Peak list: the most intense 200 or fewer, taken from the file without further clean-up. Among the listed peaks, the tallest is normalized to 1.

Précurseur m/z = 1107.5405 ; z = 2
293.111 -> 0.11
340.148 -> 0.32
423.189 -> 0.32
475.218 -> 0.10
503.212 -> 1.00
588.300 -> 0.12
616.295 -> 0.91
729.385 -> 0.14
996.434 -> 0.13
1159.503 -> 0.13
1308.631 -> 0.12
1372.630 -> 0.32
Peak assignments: 423.189 y3, 996.434 y8, 1159.503 y9, 340.148 b3, 503.212 b4, 616.295 b5, 729.385 b6, 475.218 a4, 588.300 a5, 293.111 int(EY)
Proposed peptides:
1. [Gln->pyro-Glu]-QVEYILLNVYDMDIVM[Oxidation]EK	0.85
PTMs: cyclisation to pyroglutamate on the N-terminus and oxidation on M16 | Molecular formula: C100H156N20O32S2 | Calculated monoisotopic mass: 2213.0636 Da | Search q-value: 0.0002

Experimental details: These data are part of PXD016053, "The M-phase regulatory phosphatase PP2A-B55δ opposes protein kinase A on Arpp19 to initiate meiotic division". The biological material was derived from Xenopus laevis. For digestion, trypsin was used. Data acquired on Q Exactive Plus.